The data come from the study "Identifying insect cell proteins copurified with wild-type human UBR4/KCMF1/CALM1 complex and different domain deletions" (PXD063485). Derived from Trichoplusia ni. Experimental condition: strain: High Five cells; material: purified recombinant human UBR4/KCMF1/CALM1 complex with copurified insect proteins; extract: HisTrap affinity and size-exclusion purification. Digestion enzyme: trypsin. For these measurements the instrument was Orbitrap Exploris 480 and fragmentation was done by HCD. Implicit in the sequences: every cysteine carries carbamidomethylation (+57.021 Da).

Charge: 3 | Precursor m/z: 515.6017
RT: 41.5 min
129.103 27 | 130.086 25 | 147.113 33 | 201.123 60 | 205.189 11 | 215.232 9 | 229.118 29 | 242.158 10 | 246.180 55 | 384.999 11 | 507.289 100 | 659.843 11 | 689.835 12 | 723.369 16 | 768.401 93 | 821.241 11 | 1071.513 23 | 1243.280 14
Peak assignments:
ion	m/z
y1 +K	147.113
y2 +V	246.180
y9++	507.289
y13++	723.369
b2 +VE	229.118
b10	1071.513
y1-H2O	129.103
y1-NH3	130.086
a2	201.123
Putative peptide: VESTDPRTNALDVK
How sure: 90%
Other candidates: n/a
Modified residues: none
Chemical formula: C64H109N19O25
Theoretical neutral mass: 1543.7842 Da
Explained intensity: 67%
Source protein: Protein 4.1 homolog isoform X1 (LOC113494423, A0A7E5VJS5)
Protein positions: 1273-1286
Precursor neutral mass: 1543.783 Da
Residues the ladder does not order: S3-D5, P6-A10, L11-D12